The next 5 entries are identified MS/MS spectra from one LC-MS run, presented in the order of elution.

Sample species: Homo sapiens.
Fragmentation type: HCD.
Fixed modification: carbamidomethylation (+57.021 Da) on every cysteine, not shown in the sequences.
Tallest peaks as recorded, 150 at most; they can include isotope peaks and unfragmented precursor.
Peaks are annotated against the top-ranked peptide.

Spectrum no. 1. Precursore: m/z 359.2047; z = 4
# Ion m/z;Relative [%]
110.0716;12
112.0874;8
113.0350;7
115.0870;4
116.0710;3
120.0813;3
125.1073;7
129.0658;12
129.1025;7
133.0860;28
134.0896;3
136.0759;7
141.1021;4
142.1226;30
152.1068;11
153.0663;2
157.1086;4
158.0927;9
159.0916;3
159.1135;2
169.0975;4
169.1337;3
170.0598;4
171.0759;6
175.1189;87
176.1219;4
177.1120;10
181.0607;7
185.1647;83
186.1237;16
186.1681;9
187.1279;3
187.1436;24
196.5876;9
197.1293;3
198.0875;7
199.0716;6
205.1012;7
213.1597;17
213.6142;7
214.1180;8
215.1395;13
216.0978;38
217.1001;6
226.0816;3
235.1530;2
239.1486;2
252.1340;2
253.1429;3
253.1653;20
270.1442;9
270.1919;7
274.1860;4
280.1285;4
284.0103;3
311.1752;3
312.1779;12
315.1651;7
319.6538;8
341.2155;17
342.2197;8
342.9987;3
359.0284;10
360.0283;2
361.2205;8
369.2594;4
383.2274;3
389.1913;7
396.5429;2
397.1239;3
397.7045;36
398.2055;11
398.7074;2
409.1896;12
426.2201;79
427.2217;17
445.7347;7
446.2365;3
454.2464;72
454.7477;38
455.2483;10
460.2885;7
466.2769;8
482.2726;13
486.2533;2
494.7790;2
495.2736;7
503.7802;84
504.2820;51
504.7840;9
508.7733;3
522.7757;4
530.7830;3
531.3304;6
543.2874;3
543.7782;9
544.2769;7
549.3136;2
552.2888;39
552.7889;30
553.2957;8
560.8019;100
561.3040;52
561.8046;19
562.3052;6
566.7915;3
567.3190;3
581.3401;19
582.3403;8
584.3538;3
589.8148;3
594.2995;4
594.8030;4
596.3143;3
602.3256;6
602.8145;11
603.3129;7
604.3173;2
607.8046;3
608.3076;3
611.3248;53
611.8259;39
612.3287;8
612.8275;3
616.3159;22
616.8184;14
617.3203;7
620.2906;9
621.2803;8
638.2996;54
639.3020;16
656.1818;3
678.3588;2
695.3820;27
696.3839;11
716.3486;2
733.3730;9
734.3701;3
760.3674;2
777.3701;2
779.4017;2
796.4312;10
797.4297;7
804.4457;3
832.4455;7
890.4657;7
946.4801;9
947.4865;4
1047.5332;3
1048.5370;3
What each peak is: y1 (175.1189) | y2 (312.1779) | y3 (426.2201) | y3++ (213.6142) | y5 (638.2996) | y5++ (319.6538) | y6++ (397.7045) | y7++ (454.2464) | y8++ (503.7802) | y9++ (560.8019) | y10++ (611.3248) | b2 (213.1597) | y1-H2O (157.1086) | y1-NH3 (158.0927) | y3-NH3 (409.1896) | y3-NH3++ (205.1012) | y5-H2O (620.2906) | y6-NH3 (777.3701) | y6-NH3++ (389.1913) | y7-NH3 (890.4657) | y7-NH3++ (445.7347) | y8-H2O++ (494.7790) | y9-NH3++ (552.2888) | y10-H2O++ (602.3256) | y10-NH3++ (602.8145) | a2 (185.1647) | int NV-CO (186.1237) | int LT-CO (187.1436) | int LT-H2O (197.1293) | int TN-H2O (198.0875) | int NV (214.1180) | int LT (215.1395) | int TN (216.0978) | int LR (270.1919) | int TNV (315.1651) | int VLR (369.2594) | int LRPD (482.2726) | immonium H (110.0716) | immonium R-NH3 (112.0874) | y1 isotope (176.1219) | a2 isotope (186.1681) | int NV-CO isotope (187.1279) | int TN isotope (217.1001) | y6++ isotope (398.2055) | y6++ 2nd isotope (398.7074) | y3 isotope (427.2217) | y7-NH3++ isotope (446.2365) | y7++ isotope (454.7477) | y7++ 2nd isotope (455.2483) | y8++ isotope (504.2820) | y8++ 2nd isotope (504.7840) | y9-NH3++ isotope (552.7889) | y9-NH3++ 2nd isotope (553.2957) | y9++ isotope (561.3040) | y9++ 2nd isotope (561.8046) | y9++ 3rd isotope (562.3052) | y10-NH3++ isotope (603.3129) | y10++ isotope (611.8259) | y10++ 2nd isotope (612.3287) | y10++ 3rd isotope (612.8275) | y5 isotope (639.3020)
Peptide: VLTNVLRPDNHR - near certain, 99%
Bond coverage: 9 of 11
Protein's organism: Homo sapiens

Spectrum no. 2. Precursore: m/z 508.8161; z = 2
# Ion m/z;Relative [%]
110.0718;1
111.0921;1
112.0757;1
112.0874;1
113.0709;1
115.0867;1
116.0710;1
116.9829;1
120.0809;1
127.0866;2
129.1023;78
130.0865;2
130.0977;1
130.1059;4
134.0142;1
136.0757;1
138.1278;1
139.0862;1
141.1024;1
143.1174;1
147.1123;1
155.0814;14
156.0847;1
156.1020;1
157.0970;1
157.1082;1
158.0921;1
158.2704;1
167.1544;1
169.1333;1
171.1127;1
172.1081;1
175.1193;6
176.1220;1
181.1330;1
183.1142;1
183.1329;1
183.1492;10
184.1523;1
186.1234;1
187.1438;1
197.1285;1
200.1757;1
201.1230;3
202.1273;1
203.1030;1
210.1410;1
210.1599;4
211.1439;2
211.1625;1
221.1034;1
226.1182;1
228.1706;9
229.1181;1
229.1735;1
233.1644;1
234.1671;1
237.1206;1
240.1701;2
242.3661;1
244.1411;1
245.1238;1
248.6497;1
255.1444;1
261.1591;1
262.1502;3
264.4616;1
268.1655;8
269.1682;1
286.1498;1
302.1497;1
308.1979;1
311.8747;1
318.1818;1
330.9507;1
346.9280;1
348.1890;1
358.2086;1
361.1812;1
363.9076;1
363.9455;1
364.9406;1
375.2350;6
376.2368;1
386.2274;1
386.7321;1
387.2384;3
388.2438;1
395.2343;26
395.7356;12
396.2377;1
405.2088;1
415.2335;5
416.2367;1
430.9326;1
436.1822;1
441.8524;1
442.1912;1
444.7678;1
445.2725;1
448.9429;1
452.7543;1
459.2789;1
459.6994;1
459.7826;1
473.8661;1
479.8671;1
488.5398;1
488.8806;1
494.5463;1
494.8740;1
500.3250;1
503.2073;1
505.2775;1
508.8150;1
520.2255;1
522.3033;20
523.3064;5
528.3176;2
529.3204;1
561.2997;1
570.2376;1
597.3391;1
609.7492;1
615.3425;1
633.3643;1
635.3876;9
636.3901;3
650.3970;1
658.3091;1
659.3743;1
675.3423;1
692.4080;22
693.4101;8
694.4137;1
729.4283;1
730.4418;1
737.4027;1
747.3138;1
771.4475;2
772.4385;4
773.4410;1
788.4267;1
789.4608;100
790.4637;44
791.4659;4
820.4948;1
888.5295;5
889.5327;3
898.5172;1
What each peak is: y1 (175.1193) | y2 (262.1502) | y3 (375.2350) | y4 (522.3033) | y5 (635.3876) | y6 (692.4080) | y7 (789.4608) | y7++ (395.2343) | y8 (888.5295) | y8++ (444.7678) | b2 (228.1706) | y1-H2O (157.1082) | y1-NH3 (158.0921) | y2-H2O (244.1411) | y2-NH3 (245.1238) | y3-NH3 (358.2086) | y4-NH3 (505.2775) | y7-H2O (771.4475) | y7-NH3 (772.4385) | y7-H2O++ (386.2274) | b2-H2O (210.1599) | b2-NH3 (211.1439) | b3-NH3 (308.1979) | b4-NH3++ (183.1142) | a2 (200.1757) | precursor++ (508.8150) | int PG-CO (127.0866) | int GI-CO (143.1174) | int PG (155.0814) | int VP-CO (169.1333) | int GI (171.1127) | int VP (197.1285) | int IS (201.1230) | int IF-CO (233.1644) | int IF (261.1591) | int PGI (268.1655) | int GIF (318.1818) | int FIS (348.1890) | int PGIF (415.2335) | int PGIFI (528.3176) | immonium R-NH3 (112.0874) | immonium F (120.0809) | int PG isotope (156.0847) | y1 isotope (176.1220) | int IS isotope (202.1273) | b2-H2O isotope (211.1625) | b2 isotope (229.1735) | int IF-CO isotope (234.1671) | int PGI isotope (269.1682) | y3 isotope (376.2368) | y7-H2O++ isotope (386.7321) | y7++ isotope (395.7356) | y7++ 2nd isotope (396.2377) | int PGIF isotope (416.2367) | y8++ isotope (445.2725) | y4 isotope (523.3064) | int PGIFI isotope (529.3204) | y5 isotope (636.3901) | y6 isotope (693.4101) | y6 2nd isotope (694.4137) | y7-NH3 isotope (773.4410) | y7 isotope (790.4637) | y7 2nd isotope (791.4659) | y8 isotope (889.5327)
Peptide: KVPGIFISR - near certain, 99%
Bond coverage: 8 of 8

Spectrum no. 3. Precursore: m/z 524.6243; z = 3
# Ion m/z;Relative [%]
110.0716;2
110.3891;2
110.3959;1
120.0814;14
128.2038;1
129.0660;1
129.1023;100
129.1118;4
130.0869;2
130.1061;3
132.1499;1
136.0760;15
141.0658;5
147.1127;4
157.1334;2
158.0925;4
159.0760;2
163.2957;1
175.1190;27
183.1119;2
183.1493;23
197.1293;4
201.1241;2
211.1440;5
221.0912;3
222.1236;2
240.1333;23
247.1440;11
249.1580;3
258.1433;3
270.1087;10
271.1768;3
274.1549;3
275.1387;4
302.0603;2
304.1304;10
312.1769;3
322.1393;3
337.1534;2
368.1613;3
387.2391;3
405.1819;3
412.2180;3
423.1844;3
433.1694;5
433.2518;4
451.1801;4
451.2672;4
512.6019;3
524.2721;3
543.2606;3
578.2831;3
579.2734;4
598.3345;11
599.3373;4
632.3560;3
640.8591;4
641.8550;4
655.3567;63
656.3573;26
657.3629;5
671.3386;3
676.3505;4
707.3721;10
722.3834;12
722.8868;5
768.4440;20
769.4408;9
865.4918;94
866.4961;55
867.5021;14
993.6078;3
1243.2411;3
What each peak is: y1 (175.1190) | y3 (451.2672) | y4 (598.3345) | y5 (655.3567) | y6 (768.4440) | y7 (865.4918) | y7++ (433.2518) | y11++ (640.8591) | y12++ (722.3834) | b5 (579.2734) | b6 (707.3721) | y1-NH3 (158.0925) | y2-NH3 (271.1768) | b2-H2O (274.1549) | b2-NH3 (275.1387) | int GT-H2O (141.0658) | int GT (159.0760) | int PL-CO (183.1493) | int PL (211.1440) | int YG (221.0912) | int EK-H2O (240.1333) | int EK (258.1433) | int YGT-H2O (304.1304) | int YGT (322.1393) | int GFY (368.1613) | int YGTE (451.1801) | immonium F (120.0814) | immonium Y (136.0760) | y4 isotope (599.3373) | y5 isotope (656.3573) | y5 2nd isotope (657.3629) | y12++ isotope (722.8868) | y6 isotope (769.4408) | y7 isotope (866.4961) | y7 2nd isotope (867.5021)
Peptide: KYGTEKPLGFYIR - near certain, 99%
Bond coverage: 9 of 12
Protein's organism: Homo sapiens

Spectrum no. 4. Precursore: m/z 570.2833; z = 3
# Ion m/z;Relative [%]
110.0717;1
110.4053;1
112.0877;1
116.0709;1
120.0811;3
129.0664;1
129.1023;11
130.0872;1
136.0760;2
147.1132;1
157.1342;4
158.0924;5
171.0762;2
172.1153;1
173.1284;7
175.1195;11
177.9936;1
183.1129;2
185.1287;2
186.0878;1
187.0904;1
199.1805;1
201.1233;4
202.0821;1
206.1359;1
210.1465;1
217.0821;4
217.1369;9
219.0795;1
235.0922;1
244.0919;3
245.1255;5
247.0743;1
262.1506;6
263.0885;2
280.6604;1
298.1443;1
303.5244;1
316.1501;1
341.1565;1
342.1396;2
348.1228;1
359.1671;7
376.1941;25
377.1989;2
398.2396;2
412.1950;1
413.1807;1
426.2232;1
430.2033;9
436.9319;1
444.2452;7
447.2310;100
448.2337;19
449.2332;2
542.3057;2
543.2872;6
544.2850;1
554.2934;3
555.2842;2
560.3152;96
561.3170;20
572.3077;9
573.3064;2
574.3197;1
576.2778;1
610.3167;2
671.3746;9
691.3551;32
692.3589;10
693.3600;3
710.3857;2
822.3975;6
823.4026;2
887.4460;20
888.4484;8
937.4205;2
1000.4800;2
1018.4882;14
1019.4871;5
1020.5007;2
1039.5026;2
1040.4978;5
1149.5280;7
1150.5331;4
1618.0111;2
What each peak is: y1 (175.1195) | y2 (262.1506) | y3 (376.1941) | y4 (447.2310) | y5 (560.3152) | y5++ (280.6604) | y6 (691.3551) | y7 (822.3975) | y8 (937.4205) | b4 (444.2452) | b5 (572.3077) | b6 (671.3746) | b8 (887.4460) | b9 (1018.4882) | b10 (1149.5280) | y1-NH3 (158.0924) | y2-NH3 (245.1255) | y3-NH3 (359.1671) | y4-NH3 (430.2033) | y5-H2O (542.3057) | y5-NH3 (543.2872) | b5-H2O (554.2934) | b9-H2O (1000.4800) | int IA-CO (157.1342) | int SL-CO (173.1284) | int SL-H2O (183.1129) | int IA (185.1287) | int AN (186.0878) | int SL (201.1233) | int NS (202.0821) | int TD (217.0821) | int DM-CO (219.0795) | int MM-CO (235.0922) | int DQ (244.0919) | int DM (247.0743) | int MM (263.0885) | int SLD (316.1501) | int TDM (348.1228) | immonium R-NH3 (112.0877) | y3 isotope (377.1989) | y4 isotope (448.2337) | y4 2nd isotope (449.2332) | y5 isotope (561.3170) | b5 isotope (573.3064) | y6 isotope (692.3589) | y6 2nd isotope (693.3600) | y7 isotope (823.4026) | b8 isotope (888.4484) | b9 isotope (1019.4871) | b10 isotope (1150.5331)
Peptide: KSLDQVTDMMIANSR - near certain, 99%
Bond coverage: 11 of 14
Protein's organism: Homo sapiens

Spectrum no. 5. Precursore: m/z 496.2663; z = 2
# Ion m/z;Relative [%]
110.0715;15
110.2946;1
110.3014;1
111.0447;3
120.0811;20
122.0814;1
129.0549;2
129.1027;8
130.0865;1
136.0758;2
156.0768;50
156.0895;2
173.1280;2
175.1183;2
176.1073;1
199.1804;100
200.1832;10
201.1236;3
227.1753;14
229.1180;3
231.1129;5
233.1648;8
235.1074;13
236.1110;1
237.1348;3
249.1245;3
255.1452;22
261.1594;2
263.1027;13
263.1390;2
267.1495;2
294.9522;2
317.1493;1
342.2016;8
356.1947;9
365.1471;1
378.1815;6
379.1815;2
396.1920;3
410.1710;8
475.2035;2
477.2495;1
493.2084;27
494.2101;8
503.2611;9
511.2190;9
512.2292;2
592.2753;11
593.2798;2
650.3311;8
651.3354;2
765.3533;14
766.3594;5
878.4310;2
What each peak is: y1 (156.0768) | y2 (255.1452) | y3 (356.1947) | y4 (503.2611) | y5 (650.3311) | y6 (765.3533) | y7 (878.4310) | b2 (227.1753) | b3 (342.2016) | y2-H2O (237.1348) | a2 (199.1804) | int TV-CO (173.1280) | int TV (201.1236) | int ID (229.1180) | int FT-H2O (231.1129) | int DF-CO (235.1074) | int FT (249.1245) | int DF (263.1027) | int FFT-H2O (378.1815) | int FFT (396.1920) | int DFF (410.1710) | int DFFT (511.2190) | immonium H (110.0715) | immonium F (120.0811) | a2 isotope (200.1832) | int DF-CO isotope (236.1110) | int FFT-H2O isotope (379.1815) | y5 isotope (651.3354) | y6 isotope (766.3594)
Peptide: IIDFFTVH - near certain, 99%
Bond coverage: 7 of 7
Protein's organism: Homo sapiens